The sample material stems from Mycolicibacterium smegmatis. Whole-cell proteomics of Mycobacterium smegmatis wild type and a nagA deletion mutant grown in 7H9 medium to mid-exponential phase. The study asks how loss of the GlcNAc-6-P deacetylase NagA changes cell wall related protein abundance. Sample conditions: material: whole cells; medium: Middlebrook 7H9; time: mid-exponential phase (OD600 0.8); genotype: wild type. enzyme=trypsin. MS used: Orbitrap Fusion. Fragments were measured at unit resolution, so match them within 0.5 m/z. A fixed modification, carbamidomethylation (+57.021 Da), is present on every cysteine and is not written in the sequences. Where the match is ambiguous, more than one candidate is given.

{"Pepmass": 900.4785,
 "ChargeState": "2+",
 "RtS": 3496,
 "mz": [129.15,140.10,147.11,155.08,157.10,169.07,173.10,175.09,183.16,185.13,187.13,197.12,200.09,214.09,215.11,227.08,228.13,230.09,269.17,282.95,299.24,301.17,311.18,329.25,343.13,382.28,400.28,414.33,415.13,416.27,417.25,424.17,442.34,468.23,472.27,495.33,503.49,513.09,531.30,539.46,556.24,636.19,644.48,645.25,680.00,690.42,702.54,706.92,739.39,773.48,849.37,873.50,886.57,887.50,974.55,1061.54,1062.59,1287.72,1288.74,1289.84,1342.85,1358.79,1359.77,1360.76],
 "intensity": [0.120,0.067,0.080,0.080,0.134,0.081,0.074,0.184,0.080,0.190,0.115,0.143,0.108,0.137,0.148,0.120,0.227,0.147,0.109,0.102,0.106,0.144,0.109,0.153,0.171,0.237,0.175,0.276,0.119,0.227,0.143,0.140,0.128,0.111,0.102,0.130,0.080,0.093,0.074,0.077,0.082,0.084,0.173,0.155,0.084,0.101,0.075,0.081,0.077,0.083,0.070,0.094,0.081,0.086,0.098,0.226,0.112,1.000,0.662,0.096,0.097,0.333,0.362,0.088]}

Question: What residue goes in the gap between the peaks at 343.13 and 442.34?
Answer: Measured gap 99.21 versus residue mass 99.07: a match to valine (V).

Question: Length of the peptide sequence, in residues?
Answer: Residues: 18.

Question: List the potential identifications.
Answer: LTAGVAPESTTAAVDQLR (0.99)

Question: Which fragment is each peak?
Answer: 157.10: y1-H2O, 175.09: y1, 187.13: a2, 197.12: b2-H2O, 215.11: b2, 343.13: b4, 414.33: a5, 416.27: y3, 424.17: b5-H2O, 442.34: b5, 495.33: b6-H2O, 531.30: y4, 644.48: y12++, 680.00: y13++, 739.39: b8, 873.50: y8, 974.55: y9, 1061.54: y10, 1062.59: y10 M+1, 1287.72: y12, 1288.74: y12 M+1, 1358.79: y13

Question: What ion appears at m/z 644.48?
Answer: m/z 644.48 corresponds to y12++, i.e. the last 12 residues (PESTTAAVDQLR), charge 2+.

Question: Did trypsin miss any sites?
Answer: Zero.

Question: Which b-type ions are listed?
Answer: b2, b4, b5 and b8.